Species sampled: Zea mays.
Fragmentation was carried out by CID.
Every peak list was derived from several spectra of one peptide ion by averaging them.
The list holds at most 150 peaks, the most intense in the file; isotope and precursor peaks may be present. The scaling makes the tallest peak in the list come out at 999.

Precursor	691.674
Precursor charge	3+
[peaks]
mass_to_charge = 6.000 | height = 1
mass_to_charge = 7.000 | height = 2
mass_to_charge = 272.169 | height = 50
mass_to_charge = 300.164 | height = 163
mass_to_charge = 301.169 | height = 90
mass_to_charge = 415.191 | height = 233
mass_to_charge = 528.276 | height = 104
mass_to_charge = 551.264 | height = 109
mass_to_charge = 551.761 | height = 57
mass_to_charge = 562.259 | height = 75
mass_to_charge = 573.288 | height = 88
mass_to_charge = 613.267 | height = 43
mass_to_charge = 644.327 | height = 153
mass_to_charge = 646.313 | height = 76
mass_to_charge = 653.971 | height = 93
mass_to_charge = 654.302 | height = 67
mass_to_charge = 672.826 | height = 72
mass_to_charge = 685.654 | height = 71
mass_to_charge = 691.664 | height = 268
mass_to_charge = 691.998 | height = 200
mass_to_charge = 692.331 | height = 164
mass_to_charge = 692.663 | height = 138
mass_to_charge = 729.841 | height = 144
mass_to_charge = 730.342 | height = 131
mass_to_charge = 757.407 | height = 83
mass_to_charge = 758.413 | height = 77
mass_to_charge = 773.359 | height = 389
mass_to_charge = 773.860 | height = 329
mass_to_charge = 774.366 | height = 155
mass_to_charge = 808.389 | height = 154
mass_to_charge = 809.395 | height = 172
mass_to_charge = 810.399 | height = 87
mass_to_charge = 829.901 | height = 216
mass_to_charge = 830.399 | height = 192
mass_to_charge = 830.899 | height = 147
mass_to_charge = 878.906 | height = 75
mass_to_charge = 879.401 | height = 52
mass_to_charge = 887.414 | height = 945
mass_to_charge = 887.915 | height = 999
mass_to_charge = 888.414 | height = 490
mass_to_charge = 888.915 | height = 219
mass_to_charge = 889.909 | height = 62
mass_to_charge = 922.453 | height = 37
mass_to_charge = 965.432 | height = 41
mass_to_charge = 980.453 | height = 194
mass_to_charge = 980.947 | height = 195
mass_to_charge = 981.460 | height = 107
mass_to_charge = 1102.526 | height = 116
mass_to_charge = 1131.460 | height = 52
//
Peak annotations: 272.169 [a2], 300.164 [b2], 415.191 [b3], 528.276 [b4], 551.264 [y10++], 551.761 [y10++ isotope], 573.288 [y5], 644.327 [y6], 653.971 [y17+++], 654.302 [y17+++ isotope], 672.826 [y12++], 685.654 [p-H2O+++], 691.664 [p+++], 691.998 [p+++ isotope], 692.331 [p+++ 2nd isotope], 692.663 [p+++ 3rd isotope], 729.841 [y13++], 730.342 [y13++ isotope], 757.407 [y7], 758.413 [y7 isotope], 773.359 [y14++], 773.860 [y14++ isotope], 774.366 [y14++ 2nd isotope], 829.901 [y15++], 830.399 [y15++ isotope], 830.899 [y15++ 2nd isotope], 878.906 [y16-NH3++], 879.401 [y16-NH3++ isotope], 887.414 [y16++], 887.915 [y16++ isotope], 888.414 [y16++ 2nd isotope], 888.915 [y16++ 3rd isotope], 980.453 [y17++], 980.947 [y17++ isotope], 981.460 [y17++ 2nd isotope]
Best candidate: LWDLSNDKPSC[Carbamidomethyl]IASQNPK
Estimated confidence: confident, 99%
Runners-up: -
Mods: carbamidomethylation on C11
Molecular formula: C89H141N25O30S
Explained intensity: 88%
Bond coverage: 10 of 17
Residues the ladder does not order: D7-K8, P9-C11, S14-K18